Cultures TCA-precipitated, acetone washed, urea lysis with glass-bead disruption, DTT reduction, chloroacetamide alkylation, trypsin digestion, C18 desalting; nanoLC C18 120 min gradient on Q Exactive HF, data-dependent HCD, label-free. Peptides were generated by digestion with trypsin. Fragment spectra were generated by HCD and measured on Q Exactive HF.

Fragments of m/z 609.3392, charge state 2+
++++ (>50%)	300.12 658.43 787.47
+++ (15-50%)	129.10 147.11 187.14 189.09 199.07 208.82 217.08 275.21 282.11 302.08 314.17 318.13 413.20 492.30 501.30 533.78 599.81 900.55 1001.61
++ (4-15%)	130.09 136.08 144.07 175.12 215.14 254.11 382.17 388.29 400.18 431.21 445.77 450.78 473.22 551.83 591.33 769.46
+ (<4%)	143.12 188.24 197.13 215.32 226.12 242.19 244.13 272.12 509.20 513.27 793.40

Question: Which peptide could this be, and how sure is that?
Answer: DTTIEGNVIKK (prob. 0.99)

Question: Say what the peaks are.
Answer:
y1-H2O 129.10
y1-NH3 130.09
y1 147.11
internal TI-CO 187.14
a2 189.09
internal TI-H2O 197.13
b2-H2O 199.07
internal TI 215.14
b2 217.08
internal IK 242.19
y2 275.21
b3-H2O 300.12
b3 318.13
y3 388.29
internal EGNV 400.18
b4-H2O 413.20
b4 431.21
y8^2 450.78
y9-H2O^2 492.30
y9^2 501.30
y10^2 551.83
y6 658.43
y7-H2O 769.46
y7 787.47
y8 900.55
y9 1001.61

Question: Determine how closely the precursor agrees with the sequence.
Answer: Referenced to the computed m/z of 609.3404, the error is -2.0 ppm.

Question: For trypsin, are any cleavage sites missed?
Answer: Yes, 1: after K10.

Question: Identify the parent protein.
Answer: DhaL domain-containing protein (BSQ49_07610, A0A3S6QSD2, Liquorilactobacillus hordei), residues 470 to 480.

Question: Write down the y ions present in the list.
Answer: y1, y2, y3, y6, y7, y8, y9 and y10.